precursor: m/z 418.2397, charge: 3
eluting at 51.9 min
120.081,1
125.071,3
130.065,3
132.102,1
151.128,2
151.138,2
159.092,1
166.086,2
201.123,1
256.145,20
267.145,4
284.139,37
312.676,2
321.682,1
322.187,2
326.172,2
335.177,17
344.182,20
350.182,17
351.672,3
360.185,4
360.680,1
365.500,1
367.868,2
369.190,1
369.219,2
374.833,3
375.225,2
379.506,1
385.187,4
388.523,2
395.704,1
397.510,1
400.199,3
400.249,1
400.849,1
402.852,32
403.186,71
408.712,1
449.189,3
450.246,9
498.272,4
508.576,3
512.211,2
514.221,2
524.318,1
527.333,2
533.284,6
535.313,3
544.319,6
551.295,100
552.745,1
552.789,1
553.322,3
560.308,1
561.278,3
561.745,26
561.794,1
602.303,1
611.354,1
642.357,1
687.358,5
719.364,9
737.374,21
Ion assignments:
ion	m/z
y1 +F	166.086
y4 +FGK	498.272
y5 +L	611.354
y9³⁺	375.225
b4	527.333
b5 +D	642.357
b5²⁺	321.682
b9²⁺	544.319
b5-H2O²⁺	312.676
b6-H2O²⁺	369.219
b9-H2O²⁺	535.313
imm. F	120.081
Peptide call: ERLKDLFGKF (0.90)
Mods: none
Mass error: -0.2 ppm
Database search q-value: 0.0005
Measured neutral mass: 1251.697 Da
Order not fixed by the main ion series: R2-K4, F7-K9

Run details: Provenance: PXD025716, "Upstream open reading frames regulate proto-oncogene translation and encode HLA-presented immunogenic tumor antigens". The sample derives from Homo sapiens. Conditions of this sample: material: CD34-enriched hematopoietic progenitor cells from mobilized blood; clinical group: benign (no hematological malignancy); extract: HLA class I peptides (W6/32 immunoaffinity); method: nano-LC-MS/MS, Orbitrap Fusion Lumos, CID, positive. The experiment did not involve protease digestion of the sample. The experiment used CID for fragmentation.